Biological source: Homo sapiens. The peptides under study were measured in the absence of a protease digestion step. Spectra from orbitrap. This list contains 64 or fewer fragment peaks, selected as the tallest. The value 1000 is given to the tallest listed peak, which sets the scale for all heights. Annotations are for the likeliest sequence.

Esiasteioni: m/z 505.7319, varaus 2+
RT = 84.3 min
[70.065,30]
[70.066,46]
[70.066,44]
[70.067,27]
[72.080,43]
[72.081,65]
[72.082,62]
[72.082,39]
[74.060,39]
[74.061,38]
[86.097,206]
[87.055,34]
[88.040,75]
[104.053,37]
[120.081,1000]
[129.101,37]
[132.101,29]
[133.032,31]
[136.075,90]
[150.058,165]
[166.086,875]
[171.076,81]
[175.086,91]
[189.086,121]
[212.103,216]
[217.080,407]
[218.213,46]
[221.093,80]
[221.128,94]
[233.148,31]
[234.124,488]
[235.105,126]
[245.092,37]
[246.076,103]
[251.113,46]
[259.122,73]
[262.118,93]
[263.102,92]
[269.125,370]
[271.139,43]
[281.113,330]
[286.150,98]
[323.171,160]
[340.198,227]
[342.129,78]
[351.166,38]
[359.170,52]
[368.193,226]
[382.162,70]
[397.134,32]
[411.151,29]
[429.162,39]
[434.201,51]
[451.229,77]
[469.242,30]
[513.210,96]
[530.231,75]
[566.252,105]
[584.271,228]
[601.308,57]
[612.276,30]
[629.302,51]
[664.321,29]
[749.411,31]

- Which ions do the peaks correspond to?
  166.09  y1
281.11  y2
382.16  y3
262.12  b2
359.17  b3
530.23  b5
629.30  b6
263.10  y2-H2O
245.09  b2-NH3
513.21  b5-NH3
612.28  b6-NH3
87.06  a1
234.12  a2
601.31  a6
189.09  internal TD-CO
212.10  internal PN
217.08  internal TD
269.13  internal PNG
271.14  internal NGV
368.19  internal PNGV
469.24  internal PNGVT
70.07  imm. P
72.08  imm. V
74.06  imm. T
88.04  imm. D
120.08  imm. F

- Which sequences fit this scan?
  {"NFPNGVTDF": "99%"}

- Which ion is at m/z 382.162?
  m/z 382.162, ion y3, the last 3 residues (TDF), charge 1+.

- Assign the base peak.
  The annotation at m/z 120.081 is imm. F, which stands for the immonium ion of phenylalanine.

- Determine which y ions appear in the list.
  y1, y2 and y3.

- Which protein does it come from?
  Transportin-1 (TNPO1, Q92973), residues 90 to 98.